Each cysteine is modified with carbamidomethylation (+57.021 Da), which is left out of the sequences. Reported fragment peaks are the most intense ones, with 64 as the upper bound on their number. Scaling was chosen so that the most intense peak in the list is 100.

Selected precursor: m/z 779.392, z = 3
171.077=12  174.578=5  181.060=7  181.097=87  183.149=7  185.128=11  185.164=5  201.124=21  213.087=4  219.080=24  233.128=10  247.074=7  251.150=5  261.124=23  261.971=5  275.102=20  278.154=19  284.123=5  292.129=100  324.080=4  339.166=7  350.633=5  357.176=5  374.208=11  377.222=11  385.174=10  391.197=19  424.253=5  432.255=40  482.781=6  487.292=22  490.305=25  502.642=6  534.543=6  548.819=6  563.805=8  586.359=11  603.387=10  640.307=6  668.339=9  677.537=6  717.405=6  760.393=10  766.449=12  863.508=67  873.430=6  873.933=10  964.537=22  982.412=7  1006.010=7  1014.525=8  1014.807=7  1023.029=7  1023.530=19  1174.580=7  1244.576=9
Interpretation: YQVSIHTNEDGQTPYILVMK (prob. 0.99)
Mods: none; Molecular formula: C104H162N26O33S; Cleavages seen: 11 of 19; Neutral mass: 2335.154 Da
Fragment ions:
mz,ion
201.124,SI internal
251.150,IH internal
261.124,y2-NH3
275.102,b2-NH3
278.154,y2
292.129,b2
374.208,PYI internal
377.222,y3
391.197,b3
432.255,y7 2+
482.781,y8 2+
487.292,PYIL internal
490.305,y4
586.359,y5-NH3
603.387,y5
717.405,PYILVM internal
766.449,y6
863.508,y7
873.430,y15 2+
873.933,y15 2+ isotope
964.537,y8
1014.525,y18-NH3 2+
1023.029,y18 2+
1244.576,b11

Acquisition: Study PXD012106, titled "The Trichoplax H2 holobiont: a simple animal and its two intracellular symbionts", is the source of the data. The sample is from Trichoplax sp. H2. Sample conditions: material: whole animals. Enzyme: trypsin. Acquisition details: instrument Q Exactive, fragmentation HCD.